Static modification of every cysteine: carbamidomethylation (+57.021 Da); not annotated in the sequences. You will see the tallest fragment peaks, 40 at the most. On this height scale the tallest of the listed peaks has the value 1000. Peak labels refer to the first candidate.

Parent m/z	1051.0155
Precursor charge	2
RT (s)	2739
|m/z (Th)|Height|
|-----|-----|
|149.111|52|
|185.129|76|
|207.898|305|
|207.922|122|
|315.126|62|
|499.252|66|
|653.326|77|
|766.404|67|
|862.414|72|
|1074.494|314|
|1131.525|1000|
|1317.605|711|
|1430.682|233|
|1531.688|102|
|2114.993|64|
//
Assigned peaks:
y8 862.414
y10 1074.494
y11 1131.525
y12 1317.605
y13 1430.682
b2 185.129
b5 499.252
b7-H2O 653.326
b8-H2O 766.404
Assignment: LAAQDATLWGPDAESEASIR [90%]
Theoretical neutral mass: 2100.0124 Da; Cleavages seen: 7 of 19; Source protein: Glucose-6-phosphate isomerase (RAM_14265, A0A9R0NVF2); Species: Amycolatopsis mediterranei; Order not fixed by the main ion series: L1-A2, A3-D5, A6-T7, P11-D12, A13-R20

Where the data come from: The sample derives from Amycolatopsis mediterranei S699. Sample conditions: material: cells. Proteolytic enzyme: trypsin. MS instrument: Q Exactive.